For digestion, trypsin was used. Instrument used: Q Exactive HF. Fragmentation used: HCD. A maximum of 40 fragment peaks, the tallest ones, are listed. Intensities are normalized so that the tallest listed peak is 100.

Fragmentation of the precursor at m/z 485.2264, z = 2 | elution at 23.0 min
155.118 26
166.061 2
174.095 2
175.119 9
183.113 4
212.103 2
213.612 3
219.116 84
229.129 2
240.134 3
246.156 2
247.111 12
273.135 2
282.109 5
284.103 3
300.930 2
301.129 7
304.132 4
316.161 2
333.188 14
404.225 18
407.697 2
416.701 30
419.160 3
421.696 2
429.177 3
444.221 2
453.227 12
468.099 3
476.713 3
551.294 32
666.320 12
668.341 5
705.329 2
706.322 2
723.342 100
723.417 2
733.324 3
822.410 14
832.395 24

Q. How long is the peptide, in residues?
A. A total of 9 residues.

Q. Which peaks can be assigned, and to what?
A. y1 175.119 | b2-CH4SO 183.113 | a2 219.116 | y2-NH3 229.129 | b3-CH4SO 240.134 | y2 246.156 | b2 247.111 | b3 304.132 | y3-NH3 316.161 | y3 333.188 | y4 404.225 | b4 419.160 | p-CH4SO++ 453.227 | p-NH3++ 476.713 | y5 551.294 | y6 666.320 | y7-H2O 705.329 | y7-NH3 706.322 | y7 723.342 | y8 822.410

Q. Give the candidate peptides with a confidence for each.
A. M(+15.99)VGDFASAR, probability 0.99

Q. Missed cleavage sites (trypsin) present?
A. There are none.

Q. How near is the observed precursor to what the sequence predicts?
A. Theoretical m/z = 485.2266, thus error = -0.3 ppm.